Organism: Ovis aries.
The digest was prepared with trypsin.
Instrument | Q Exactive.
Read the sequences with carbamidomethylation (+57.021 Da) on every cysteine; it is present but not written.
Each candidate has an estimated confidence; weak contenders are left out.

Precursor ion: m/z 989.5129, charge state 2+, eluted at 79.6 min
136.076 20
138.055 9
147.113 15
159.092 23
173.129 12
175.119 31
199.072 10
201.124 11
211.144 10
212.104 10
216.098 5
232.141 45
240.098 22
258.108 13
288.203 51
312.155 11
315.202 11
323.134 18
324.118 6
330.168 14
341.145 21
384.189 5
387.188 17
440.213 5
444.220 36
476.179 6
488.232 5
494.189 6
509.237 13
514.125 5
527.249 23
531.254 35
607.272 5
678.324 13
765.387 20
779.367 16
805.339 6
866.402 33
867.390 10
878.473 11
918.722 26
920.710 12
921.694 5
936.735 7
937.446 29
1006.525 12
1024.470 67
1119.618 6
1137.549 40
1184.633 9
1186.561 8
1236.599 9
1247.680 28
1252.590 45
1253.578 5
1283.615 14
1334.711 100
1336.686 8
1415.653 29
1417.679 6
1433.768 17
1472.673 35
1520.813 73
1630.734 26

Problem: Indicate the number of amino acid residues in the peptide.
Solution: 18 amino acid residues.

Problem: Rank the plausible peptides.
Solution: EQTVSVSGALQINTFDLR
Assignment confidence: very strong

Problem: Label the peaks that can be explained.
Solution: 175.119 [y1], 288.203 [y2], 765.387 [y6], 878.473 [y7], 1006.525 [y8], 1119.618 [y9], 1247.680 [y11], 1334.711 [y12], 1433.768 [y13], 1520.813 [y14], 258.108 [b2], 240.098 [b2-H2O], 341.145 [b3-H2O], 440.213 [b4-H2O], 527.249 [b5-H2O], 216.098 [int SGA]